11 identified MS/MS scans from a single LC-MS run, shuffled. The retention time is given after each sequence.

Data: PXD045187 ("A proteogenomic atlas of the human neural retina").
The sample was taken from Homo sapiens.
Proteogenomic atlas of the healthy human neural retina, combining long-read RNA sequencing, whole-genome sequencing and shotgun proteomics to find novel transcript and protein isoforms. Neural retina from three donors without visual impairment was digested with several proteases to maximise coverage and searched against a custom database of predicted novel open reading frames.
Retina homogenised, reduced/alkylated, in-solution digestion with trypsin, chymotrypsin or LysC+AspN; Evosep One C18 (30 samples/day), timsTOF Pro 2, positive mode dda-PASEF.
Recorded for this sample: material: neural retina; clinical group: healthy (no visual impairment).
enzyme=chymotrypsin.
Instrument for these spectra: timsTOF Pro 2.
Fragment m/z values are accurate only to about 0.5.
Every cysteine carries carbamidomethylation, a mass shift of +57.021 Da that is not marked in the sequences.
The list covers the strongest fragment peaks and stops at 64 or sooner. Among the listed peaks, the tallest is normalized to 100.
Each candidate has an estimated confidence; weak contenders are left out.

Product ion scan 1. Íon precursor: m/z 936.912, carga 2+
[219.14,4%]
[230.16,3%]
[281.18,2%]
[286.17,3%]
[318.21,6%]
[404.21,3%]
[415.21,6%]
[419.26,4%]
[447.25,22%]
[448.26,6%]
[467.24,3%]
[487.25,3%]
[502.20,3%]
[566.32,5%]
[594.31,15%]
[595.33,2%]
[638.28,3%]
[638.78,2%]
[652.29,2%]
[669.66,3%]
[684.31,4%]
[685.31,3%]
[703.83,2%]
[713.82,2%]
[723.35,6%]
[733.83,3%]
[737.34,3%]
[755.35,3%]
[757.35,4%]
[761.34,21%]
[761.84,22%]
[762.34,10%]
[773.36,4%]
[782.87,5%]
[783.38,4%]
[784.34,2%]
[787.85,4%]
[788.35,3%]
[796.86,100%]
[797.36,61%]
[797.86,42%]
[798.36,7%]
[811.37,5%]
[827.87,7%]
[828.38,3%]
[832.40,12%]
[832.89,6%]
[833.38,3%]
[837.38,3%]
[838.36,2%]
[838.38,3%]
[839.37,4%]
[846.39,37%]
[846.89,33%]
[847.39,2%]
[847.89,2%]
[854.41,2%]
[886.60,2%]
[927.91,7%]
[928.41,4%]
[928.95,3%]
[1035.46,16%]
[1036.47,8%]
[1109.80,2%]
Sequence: AFVEFEDPRDAEDAVY (prob. 99%)
Peak labels:
281.18 → y2+ +VY
467.24 → y4+ +DA
1035.46 → y9+
713.82 → y12++ +FED
827.87 → y14++ +VE
219.14 → b2+ +AF
318.21 → b3+ +V
447.25 → b4+ +E
594.31 → b5+ +F
723.35 → b6+ +E
761.34 → b13++
796.86 → b14++ +A
846.39 → b15++ +V
419.26 → a4+
566.32 → a5+
448.26 → b4+ 13C
595.33 → b5+ 13C
1036.47 → y9+ 13C
tR = 32.6 min

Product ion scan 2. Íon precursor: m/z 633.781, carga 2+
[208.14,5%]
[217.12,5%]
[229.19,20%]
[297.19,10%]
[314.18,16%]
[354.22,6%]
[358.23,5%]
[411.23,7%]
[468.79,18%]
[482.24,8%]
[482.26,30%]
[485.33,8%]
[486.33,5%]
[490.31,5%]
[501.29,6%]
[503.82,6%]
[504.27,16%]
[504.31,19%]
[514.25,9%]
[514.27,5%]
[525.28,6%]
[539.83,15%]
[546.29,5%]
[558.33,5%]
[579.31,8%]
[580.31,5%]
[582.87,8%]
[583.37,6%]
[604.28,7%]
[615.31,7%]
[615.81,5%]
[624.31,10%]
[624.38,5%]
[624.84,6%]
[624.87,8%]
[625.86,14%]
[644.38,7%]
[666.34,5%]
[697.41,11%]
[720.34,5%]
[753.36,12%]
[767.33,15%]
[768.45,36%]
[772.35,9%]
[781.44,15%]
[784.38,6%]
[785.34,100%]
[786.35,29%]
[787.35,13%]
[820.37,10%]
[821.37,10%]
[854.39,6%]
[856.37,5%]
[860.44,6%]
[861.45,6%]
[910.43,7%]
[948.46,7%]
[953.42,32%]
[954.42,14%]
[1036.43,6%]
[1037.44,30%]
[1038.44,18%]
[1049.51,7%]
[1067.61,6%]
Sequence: GQQPAPSSTSGSY (prob. 99%)
Peak labels:
514.25 → y5+
785.34 → y8+ +PSS
856.37 → y9+ +A
953.42 → y10+ +P
314.18 → b3+ +GQQ
411.23 → b4+ +P
482.26 → b5+ +A
579.31 → b6+ +P
666.34 → b7+ +S
753.36 → b8+ +S
854.39 → b9+ +T
767.33 → y8-H2O+
297.19 → b3-NH3+
1067.61 → b12-H2O+
624.87 → prec-H2O++
786.35 → y8+ 13C
954.42 → y10+ 13C
tR = 12.5 min

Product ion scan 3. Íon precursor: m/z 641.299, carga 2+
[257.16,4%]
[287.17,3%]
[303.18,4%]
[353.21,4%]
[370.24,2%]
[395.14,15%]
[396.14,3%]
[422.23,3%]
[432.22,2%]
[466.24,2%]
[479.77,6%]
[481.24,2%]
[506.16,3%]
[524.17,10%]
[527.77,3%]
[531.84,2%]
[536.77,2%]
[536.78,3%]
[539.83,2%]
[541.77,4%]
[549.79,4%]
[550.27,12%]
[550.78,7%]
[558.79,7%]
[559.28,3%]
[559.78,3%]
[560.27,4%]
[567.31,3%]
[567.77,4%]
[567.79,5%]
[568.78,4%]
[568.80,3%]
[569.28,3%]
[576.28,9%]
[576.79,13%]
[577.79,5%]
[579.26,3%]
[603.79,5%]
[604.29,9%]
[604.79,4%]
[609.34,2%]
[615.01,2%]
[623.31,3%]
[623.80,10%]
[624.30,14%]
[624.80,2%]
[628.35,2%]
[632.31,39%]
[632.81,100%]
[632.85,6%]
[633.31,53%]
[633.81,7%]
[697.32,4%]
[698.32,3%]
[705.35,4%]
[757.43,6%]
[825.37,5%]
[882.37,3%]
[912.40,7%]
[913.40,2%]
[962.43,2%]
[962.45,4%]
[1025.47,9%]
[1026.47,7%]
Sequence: QQISQHQEHF (prob. 99%)
Peak labels:
303.18 → y2+ +HF
432.22 → y3+ +E
560.27 → y4+ +Q
697.32 → y5+ +H
825.37 → y6+ +Q
912.40 → y7+ +S
1025.47 → y8+ +I
257.16 → b2+ +QQ
370.24 → b3+ +I
353.21 → b3-NH3+
567.31 → b5-H2O+
705.35 → b6-NH3+
962.45 → b8-NH3+
632.31 → prec-H2O++
913.40 → y7+ 13C
1026.47 → y8+ 13C
tR = 10.3 min

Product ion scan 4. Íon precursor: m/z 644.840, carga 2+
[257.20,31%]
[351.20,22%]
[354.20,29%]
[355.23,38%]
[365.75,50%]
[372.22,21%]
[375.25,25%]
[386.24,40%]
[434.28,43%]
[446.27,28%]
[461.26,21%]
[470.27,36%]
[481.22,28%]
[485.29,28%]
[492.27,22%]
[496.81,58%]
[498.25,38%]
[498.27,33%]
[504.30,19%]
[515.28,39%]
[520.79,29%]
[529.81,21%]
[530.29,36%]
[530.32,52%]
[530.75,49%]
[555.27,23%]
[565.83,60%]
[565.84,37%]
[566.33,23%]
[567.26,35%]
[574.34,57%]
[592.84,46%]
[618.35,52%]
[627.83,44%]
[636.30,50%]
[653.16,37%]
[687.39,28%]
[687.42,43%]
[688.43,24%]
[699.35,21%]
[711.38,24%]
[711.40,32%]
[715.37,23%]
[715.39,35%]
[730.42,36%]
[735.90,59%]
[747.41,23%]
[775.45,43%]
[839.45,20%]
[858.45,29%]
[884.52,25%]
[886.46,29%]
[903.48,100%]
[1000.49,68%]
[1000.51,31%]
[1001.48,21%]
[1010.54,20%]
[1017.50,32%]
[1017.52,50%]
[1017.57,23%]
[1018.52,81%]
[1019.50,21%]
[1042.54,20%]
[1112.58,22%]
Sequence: SALNESLAQDKL (prob. 99%)
Peak labels:
375.25 → y3+ +DKL
574.34 → y5+ +AQ
687.42 → y6+ +L
903.48 → y8+ +ES
1017.52 → y9+ +N
565.83 → y10++ +L
386.24 → b4+
515.28 → b5+ +E
715.39 → b7+ +SL
485.29 → y4-H2O+
1112.58 → y10-H2O+
498.25 → b5-NH3+
886.46 → y8-NH3+ or a9+
688.43 → y6+ 13C
tR = 24.2 min

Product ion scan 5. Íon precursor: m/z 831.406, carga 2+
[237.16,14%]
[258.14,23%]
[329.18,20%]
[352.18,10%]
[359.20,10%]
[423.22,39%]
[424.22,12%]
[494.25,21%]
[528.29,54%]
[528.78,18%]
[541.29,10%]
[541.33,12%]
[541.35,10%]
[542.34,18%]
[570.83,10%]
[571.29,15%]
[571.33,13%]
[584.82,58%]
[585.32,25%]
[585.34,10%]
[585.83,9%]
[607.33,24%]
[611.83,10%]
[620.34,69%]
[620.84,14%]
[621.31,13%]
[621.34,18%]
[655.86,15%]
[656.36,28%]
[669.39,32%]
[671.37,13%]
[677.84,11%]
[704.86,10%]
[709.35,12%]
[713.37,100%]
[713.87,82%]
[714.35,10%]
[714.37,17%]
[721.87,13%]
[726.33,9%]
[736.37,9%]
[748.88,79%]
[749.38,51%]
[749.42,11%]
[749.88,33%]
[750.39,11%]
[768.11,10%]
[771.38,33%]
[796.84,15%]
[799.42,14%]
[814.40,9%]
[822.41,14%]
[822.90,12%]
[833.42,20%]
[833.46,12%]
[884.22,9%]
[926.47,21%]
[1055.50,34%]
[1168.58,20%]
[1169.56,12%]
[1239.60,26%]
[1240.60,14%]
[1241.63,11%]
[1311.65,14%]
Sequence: AAAKAQQEQELAADAF (prob. 99%)
Peak labels:
237.16 → y2+ +AF
352.18 → y3+ +D
423.22 → y4+ +A
494.25 → y5+ +A
607.33 → y6+ +L
736.37 → y7+ +E
541.33 → b6+
669.39 → b7+ +Q
926.47 → b9+ +EQ
1055.50 → b10+ +E
528.29 → b10++
1168.58 → b11+ +L
584.82 → b11++
1239.60 → b12+ +A
620.34 → b12++
713.37 → b14++ +AD
748.88 → b15++ +A
822.41 → prec-H2O++
424.22 → y4+ 13C
1169.56 → b11+ 13C
1240.60 → b12+ 13C
tR = 23.3 min

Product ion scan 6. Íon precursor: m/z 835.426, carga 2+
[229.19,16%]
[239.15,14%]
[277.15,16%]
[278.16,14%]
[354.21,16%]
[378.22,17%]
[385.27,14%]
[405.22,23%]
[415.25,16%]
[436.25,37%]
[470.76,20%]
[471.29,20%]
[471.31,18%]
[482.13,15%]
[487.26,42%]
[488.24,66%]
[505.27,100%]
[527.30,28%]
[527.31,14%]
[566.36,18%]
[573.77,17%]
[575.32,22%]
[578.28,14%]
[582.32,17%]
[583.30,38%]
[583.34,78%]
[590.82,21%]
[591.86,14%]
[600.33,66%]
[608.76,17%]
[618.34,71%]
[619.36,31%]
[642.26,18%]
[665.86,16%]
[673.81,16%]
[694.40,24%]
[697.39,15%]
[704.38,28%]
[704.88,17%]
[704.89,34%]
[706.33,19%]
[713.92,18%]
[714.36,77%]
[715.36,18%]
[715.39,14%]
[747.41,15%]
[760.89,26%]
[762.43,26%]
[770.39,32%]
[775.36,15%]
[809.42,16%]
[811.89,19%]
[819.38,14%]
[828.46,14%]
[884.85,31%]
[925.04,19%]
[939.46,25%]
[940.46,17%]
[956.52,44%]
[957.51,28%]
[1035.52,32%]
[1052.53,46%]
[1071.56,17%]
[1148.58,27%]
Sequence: QQITENPQLIQNML (prob. 99%)
Peak labels:
505.27 → y4+
618.34 → y5+ +I
956.52 → y8+ +PQL
471.29 → b4+
600.33 → b5+ +E
714.36 → b6+ +N
939.46 → b8+ +PQ
1052.53 → b9+ +L
487.26 → y4-H2O+
488.24 → y4-NH3+
239.15 → b2-H2O+
582.32 → b5-H2O+
583.34 → b5-NH3+
697.39 → b6-NH3+
1035.52 → b9-NH3+
1148.58 → b10-NH3+
229.19 → a2+
619.36 → y5+ 13C
715.36 → b6+ 13C
940.46 → b8+ 13C
957.51 → y8+ 13C
tR = 38.0 min

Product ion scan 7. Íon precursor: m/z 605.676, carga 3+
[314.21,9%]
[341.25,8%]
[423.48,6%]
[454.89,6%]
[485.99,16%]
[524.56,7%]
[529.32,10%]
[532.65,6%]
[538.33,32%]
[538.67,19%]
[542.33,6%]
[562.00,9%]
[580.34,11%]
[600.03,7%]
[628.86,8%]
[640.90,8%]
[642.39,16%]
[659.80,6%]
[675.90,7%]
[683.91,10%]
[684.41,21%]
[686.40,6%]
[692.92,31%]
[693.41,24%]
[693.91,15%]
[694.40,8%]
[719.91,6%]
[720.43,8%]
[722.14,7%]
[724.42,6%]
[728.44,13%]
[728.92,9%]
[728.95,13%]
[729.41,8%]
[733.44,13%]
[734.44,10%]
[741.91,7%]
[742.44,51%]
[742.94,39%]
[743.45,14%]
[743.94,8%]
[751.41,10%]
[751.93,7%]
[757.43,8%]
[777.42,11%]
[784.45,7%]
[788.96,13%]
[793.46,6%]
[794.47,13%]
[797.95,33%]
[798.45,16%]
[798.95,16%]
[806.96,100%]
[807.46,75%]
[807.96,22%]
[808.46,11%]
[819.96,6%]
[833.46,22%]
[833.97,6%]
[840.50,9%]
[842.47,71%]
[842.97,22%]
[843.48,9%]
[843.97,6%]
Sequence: LNLSGNKIKDLSTVEAL (prob. 99%)
Peak labels:
794.47 → y15++
341.25 → b3+ +LNL
840.50 → b8+
542.33 → b10++ +KD
642.39 → b12++ +LS
692.92 → b13++ +T
742.44 → b14++ +V
806.96 → b15++ +E
538.33 → b15+++
842.47 → b16++ +A
314.21 → y3-H2O+
797.95 → b15-H2O++
tR = 29.4 min

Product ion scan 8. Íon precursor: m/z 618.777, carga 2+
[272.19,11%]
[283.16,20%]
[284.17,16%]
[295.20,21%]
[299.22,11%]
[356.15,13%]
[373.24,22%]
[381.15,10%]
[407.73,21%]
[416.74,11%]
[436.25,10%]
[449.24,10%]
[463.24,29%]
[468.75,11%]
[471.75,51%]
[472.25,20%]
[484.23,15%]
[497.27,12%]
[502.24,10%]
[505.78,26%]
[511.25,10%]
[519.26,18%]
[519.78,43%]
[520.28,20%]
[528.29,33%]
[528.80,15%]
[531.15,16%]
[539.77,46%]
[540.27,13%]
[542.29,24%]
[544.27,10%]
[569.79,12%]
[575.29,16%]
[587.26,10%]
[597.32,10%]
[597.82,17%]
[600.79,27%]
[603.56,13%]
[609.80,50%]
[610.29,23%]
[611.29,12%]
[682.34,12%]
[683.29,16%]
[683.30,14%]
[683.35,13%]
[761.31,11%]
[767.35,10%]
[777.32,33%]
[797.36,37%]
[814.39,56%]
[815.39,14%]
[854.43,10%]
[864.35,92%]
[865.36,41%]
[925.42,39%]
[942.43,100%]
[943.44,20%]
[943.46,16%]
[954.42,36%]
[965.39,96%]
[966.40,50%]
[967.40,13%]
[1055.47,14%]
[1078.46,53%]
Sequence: SALTSDNHGATY (prob. 99%)
Peak labels:
283.16 → y2+ +TY
777.32 → y7+
864.35 → y8+ +S
965.39 → y9+ +T
1078.46 → y10+ +L
539.77 → y10++
272.19 → b3+ +SAL
373.24 → b4+ +T
575.29 → b6+ +SD
954.42 → b10+
1055.47 → b11+ +T
528.29 → b11++
609.80 → prec-H2O++
865.36 → y8+ 13C
966.40 → y9+ 13C
tR = 13.8 min

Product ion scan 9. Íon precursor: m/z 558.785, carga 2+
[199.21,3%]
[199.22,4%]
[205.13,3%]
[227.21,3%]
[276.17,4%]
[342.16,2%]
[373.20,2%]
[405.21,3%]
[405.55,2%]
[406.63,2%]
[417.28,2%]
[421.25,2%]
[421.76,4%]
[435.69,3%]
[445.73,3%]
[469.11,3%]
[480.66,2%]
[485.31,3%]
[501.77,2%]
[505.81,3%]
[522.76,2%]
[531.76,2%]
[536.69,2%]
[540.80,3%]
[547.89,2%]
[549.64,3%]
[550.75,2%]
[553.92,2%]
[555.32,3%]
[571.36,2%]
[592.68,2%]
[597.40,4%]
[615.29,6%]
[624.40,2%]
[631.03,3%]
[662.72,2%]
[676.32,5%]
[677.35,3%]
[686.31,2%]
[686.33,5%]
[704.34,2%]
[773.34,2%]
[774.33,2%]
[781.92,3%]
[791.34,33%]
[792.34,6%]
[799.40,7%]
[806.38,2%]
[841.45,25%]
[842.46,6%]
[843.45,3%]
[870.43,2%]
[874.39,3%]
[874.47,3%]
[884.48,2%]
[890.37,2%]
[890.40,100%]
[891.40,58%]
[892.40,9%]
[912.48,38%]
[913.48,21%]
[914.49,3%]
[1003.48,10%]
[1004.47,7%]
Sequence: LIVDRDEAW (prob. 99%)
Peak labels:
205.13 → y1+ +W
276.17 → y2+ +A
405.21 → y3+ +E
676.32 → y5+ +RD
791.34 → y6+ +D
890.40 → y7+ +V
445.73 → y7++
1003.48 → y8+ +I
227.21 → b2+ +LI
597.40 → b5+ +VDR
841.45 → b7+ +DE
912.48 → b8+ +A
773.34 → y6-H2O+
199.22 → a2+
884.48 → a8+
677.35 → y5+ 13C
792.34 → y6+ 13C
842.46 → b7+ 13C
891.40 → y7+ 13C
913.48 → b8+ 13C
1004.47 → y8+ 13C
tR = 26.0 min

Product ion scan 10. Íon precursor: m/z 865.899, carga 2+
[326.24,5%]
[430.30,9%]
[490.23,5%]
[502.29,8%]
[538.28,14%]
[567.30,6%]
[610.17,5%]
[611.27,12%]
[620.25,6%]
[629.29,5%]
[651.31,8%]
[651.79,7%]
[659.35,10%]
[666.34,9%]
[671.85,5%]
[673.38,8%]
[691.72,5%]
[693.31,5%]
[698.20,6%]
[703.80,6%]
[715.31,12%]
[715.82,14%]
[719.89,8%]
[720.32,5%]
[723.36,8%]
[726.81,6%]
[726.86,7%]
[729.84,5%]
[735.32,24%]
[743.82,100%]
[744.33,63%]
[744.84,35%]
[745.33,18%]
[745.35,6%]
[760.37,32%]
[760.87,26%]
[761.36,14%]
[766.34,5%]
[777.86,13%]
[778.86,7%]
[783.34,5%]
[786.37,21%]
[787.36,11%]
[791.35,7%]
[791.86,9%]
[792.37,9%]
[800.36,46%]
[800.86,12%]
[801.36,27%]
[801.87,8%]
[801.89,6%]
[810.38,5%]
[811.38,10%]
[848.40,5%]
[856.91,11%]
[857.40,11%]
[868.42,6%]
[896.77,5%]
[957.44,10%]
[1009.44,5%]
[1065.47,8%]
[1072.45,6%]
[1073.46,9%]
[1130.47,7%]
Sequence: HLASEQGSFDGGDQGIL (prob. 99%)
Peak labels:
430.30 → y4+
659.35 → y7+ +GGD
1065.47 → y11+
538.28 → b5+
666.34 → b6+ +Q
723.36 → b7+ +G
810.38 → b8+ +S
957.44 → b9+ +F
1072.45 → b10+ +D
715.31 → b14++
743.82 → b15++ +G
800.36 → b16++ +I
792.37 → b8-H2O+
856.91 → prec-H2O++
tR = 26.5 min

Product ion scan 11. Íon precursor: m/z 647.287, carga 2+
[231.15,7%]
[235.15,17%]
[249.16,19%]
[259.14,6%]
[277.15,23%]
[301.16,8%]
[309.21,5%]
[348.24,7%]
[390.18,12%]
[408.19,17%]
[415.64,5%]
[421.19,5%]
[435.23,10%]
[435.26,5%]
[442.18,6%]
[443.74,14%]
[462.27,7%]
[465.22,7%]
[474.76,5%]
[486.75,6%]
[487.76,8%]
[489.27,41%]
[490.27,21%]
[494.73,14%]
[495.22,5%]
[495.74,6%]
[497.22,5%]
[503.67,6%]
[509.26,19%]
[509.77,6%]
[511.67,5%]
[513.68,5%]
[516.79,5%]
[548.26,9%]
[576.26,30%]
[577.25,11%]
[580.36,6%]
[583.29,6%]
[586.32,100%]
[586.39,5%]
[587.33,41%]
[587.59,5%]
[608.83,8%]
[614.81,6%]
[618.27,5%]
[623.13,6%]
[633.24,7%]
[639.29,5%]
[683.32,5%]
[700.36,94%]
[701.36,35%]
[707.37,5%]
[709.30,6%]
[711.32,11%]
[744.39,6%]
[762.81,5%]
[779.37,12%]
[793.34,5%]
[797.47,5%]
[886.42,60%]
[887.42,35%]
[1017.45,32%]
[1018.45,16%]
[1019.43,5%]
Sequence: EFMWNPHLGY (prob. 99%)
Peak labels:
489.27 → y4+
586.32 → y5+ +P
700.36 → y6+ +N
886.42 → y7+ +W
443.74 → y7++
1017.45 → y8+ +M
509.26 → y8++
277.15 → b2+ +EF
408.19 → b3+ +M
683.32 → y6-NH3+
259.14 → b2-H2O+
390.18 → b3-H2O+
576.26 → b4-H2O+
249.16 → a2+
577.25 → b4-H2O+ 13C
701.36 → y6+ 13C
887.42 → y7+ 13C
1018.45 → y8+ 13C
tR = 34.6 min